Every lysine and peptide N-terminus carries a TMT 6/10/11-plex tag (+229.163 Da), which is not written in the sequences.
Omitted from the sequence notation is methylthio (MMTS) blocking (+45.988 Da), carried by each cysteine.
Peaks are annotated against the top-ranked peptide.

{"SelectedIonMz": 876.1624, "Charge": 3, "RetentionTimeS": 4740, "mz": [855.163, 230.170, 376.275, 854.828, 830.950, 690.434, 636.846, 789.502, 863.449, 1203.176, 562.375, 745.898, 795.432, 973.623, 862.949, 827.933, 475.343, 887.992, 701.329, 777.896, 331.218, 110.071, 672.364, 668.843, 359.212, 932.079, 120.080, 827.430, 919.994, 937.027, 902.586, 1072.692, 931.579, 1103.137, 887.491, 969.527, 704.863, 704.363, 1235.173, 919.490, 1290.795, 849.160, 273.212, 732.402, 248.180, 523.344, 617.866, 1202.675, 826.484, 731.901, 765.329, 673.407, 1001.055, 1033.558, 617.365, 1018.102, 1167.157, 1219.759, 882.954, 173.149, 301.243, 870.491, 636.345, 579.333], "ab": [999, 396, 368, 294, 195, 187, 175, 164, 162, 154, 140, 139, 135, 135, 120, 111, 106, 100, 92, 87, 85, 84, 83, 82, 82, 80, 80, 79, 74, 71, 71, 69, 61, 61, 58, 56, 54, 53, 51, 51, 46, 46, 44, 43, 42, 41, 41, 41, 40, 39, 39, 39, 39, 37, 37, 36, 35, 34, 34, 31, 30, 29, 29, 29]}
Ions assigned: F immonium = 120.080; intact tag = 230.170; a1 = 331.218; b1 = 359.212; y1 = 376.275; y2 = 475.343; y3 = 562.375; b8(2+) = 668.843; y4-NH3 = 673.407; y4 = 690.434; b5-CH4SO = 701.329; b9(2+) = 704.363; b9(2+) iso1 = 704.863; b5 = 765.329; b10(2+) = 777.896; y5 = 789.502; b11(2+) = 827.430; b11(2+) iso1 = 827.933; parent-CH4SO(3+) = 854.828; b12(2+) = 862.949; b12(2+) iso1 = 863.449; parent-NH3(3+) = 870.491; y6 = 902.586; b13(2+) = 919.490; b13(2+) iso1 = 919.994; y13(2+) = 931.579; y13(2+) iso1 = 932.079; y7 = 973.623; y8 = 1072.692; y9 = 1219.759; y10 = 1290.795
Ranking:
1. EM(ox)SGDVKDAFVAIVQSVK, 99%
Modifications: oxidation on M2
Calculated mass: 2625.4656 Da
Mass error: -0.1 ppm
Intensity explained: 53%
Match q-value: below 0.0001
Measured neutral mass: 2625.465 Da
Residues whose order the peaks leave open: M2-D5, V6-D8

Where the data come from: The sample was sourced from Mus musculus. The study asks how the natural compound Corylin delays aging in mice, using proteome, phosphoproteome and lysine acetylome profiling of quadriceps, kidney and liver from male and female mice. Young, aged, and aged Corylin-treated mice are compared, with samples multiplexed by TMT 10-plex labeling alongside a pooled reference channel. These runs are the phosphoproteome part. Recorded for this sample: strain: C57BL/6J; material: quadriceps muscle; extract: TiO2 phosphopeptide enrichment (acetyl-lysine flow-through); sex: female; mixed groups: young, aged, aged + Corylin, pooled reference. The sample was digested using trypsin. For these measurements the instrument was Orbitrap Fusion Lumos.